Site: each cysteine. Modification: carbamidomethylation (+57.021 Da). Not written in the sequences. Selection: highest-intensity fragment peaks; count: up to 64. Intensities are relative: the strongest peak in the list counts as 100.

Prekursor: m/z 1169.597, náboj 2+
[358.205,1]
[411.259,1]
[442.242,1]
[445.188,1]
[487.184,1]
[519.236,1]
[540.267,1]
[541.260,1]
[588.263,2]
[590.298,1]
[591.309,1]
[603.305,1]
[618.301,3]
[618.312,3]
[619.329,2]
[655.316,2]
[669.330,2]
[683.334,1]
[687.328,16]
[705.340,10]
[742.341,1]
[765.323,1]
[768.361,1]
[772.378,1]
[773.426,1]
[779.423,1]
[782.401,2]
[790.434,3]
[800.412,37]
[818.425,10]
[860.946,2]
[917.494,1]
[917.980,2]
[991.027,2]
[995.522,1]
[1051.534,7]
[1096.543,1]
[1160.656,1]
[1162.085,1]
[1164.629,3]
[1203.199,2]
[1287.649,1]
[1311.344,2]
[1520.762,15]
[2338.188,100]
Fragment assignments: 779.423 -> y7, 1051.534 -> y10 +GQS, 1164.629 -> y11 +L, 1520.762 -> y14 +PCV, 860.946 -> y16^2 +SI, 917.494 -> y17^2 +L, 991.027 -> y18^2 +F, 618.312 -> b5, 705.340 -> b6 +S, 818.425 -> b7 +I, 1287.649 -> b11, 591.309 -> y5-H2O, 1096.543 -> y20-NH3^2, 687.328 -> b6-H2O, 800.412 -> b7-H2O, 790.434 -> a7, 2338.188 -> prec, 411.259 -> LSIP internal, 655.316 -> PCVLGQ internal
Candidates, best first:
- EEVFLSIPCVLGQSGITDFVK (prob. 90%)
Modifications: only the fixed ones | Explained intensity: 86% | Backbone bonds with an ion: 8 of 20 | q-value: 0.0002 | Protein: L-lactate dehydrogenase C chain (Ldhc, P00342) | Taxon: Mus musculus | Observed mass: 2337.179 Da | Residues whose order the peaks leave open: E1-V3, P8-V10, G12-S14, G15-K21

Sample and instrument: Sample source (organism): Mus musculus. Experimental condition: method: nanoLC-MS/MS, timsTOF Pro. The protease here was trypsin.